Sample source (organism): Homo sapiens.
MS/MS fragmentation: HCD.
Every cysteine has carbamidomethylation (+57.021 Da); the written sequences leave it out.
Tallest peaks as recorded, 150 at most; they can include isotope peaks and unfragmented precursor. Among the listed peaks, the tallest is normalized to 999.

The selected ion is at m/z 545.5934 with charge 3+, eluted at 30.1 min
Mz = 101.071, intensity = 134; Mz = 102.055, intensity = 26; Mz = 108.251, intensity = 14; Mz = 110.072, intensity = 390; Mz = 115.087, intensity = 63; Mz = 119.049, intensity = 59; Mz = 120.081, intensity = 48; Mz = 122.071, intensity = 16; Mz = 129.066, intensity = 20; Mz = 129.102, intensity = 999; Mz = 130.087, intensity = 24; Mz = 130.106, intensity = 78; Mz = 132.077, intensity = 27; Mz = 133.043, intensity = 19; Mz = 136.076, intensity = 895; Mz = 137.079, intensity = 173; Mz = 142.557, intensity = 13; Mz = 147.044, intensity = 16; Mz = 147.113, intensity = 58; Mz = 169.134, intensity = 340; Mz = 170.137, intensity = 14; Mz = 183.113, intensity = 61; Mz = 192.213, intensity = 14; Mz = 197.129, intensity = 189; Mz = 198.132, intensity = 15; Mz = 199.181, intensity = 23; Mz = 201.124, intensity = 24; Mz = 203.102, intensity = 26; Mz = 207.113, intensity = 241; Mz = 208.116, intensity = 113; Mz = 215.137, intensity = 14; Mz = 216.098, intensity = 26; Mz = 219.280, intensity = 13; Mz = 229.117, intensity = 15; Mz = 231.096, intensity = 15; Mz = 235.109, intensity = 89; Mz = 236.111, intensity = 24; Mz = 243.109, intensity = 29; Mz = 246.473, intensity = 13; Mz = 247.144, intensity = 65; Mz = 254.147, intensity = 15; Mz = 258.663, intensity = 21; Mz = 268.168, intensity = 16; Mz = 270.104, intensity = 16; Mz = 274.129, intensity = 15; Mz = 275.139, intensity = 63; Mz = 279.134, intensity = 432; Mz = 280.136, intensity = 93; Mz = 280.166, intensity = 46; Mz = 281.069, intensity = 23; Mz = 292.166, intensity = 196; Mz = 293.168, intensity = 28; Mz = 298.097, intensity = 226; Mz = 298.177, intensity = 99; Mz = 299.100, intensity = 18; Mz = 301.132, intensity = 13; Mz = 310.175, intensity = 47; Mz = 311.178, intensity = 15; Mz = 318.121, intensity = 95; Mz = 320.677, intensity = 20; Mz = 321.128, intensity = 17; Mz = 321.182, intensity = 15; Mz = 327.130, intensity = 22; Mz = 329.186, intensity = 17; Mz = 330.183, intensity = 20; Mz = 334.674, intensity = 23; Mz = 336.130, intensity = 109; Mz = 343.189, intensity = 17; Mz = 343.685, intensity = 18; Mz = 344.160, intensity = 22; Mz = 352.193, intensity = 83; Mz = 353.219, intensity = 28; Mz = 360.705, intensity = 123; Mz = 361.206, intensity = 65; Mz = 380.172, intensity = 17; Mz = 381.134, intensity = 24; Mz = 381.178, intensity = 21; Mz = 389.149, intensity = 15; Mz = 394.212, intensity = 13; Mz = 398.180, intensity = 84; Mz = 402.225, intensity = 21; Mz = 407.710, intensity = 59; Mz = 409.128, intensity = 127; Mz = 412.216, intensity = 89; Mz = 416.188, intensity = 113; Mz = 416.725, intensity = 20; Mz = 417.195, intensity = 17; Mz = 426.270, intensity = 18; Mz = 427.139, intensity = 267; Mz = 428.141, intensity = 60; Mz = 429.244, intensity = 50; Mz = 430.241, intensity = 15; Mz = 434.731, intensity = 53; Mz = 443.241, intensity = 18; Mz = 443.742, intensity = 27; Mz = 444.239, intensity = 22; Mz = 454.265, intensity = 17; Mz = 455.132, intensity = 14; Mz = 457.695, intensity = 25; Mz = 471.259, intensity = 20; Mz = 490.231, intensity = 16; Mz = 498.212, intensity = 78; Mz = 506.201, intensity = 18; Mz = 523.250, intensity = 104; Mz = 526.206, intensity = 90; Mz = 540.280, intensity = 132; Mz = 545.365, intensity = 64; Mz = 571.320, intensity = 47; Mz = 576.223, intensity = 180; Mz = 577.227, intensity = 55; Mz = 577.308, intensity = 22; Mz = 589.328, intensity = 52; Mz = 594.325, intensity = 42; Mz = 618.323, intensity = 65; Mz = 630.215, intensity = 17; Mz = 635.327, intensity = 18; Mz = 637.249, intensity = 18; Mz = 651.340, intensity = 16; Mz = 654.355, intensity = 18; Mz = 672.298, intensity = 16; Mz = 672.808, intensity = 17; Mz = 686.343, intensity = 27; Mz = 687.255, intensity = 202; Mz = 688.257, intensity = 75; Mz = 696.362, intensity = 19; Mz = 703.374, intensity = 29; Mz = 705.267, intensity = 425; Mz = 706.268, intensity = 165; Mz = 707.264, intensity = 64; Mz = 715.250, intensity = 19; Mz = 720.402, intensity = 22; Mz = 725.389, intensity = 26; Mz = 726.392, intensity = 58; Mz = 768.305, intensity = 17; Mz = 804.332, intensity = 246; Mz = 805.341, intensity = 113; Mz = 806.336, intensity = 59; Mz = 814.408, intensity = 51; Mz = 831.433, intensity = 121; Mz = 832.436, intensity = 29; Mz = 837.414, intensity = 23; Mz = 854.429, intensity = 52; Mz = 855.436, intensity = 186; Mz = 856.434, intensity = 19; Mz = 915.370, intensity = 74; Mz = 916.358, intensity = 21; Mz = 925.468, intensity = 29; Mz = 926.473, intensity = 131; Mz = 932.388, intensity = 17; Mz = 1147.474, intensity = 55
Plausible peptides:
* YKPVTNQVECHPY | confident, 99%
Chemical formula: C73H107N19O22S
Calculated monoisotopic mass: 1633.7559 Da
Intensity explained: 61%
Measured neutral mass: 1633.758 Da
Order not fixed by the main ion series: Y1-K2, P3-V4, P12-Y13
Fragment matches:
  136.076 immonium Y
  279.134 y2
  705.267 y5
  110.072 immonium H
  169.134 int PV-CO
  427.139 int ECH
  804.332 y6
  298.097 int CH
  687.255 y5-H2O
  292.166 b2
  197.129 int PV
  576.223 y4
  137.079 immonium Y M+1
  706.268 y5 M+1
  101.071 immonium Q
  540.280 int PVTNQ
  409.128 int ECH-H2O
  831.433 b7
  416.188 y3
  805.341 y6 M+1
  298.177 int PVT
  280.136 y2 M+1
  526.206 int VECH
  412.216 int PVTN
  398.180 y3-H2O
  352.193 b6(2+)
  688.257 y5-H2O M+1
  915.370 y7-NH3
  275.139 b2-NH3
  183.113 int VT-H2O
  428.141 int ECH M+1
  407.710 b7-NH3(2+)
  577.227 y4 M+1
  1147.474 y9
  589.328 b5
  814.408 b7-NH3
  571.320 b5-H2O
  280.166 int PVT-H2O
  832.436 b7 M+1
  703.374 b6
  243.109 int NQ
  293.168 b2 M+1
  686.343 b6-NH3
  102.055 immonium E
  216.098 int TN
  457.695 y7-H2O(2+)
  201.124 int VT
  471.259 b4-NH3
  133.043 immonium C(cam)
  299.100 int CH M+1
  343.685 b6-NH3(2+)
  426.270 int KPVT
  932.388 y7
  343.189 b6-H2O(2+)
  417.195 y3 M+1
  270.104 int CH-CO
  672.298 y11(2+)
  389.149 int VEC
  198.132 int PV M+1
  229.117 int VE
  170.137 int PV-CO M+1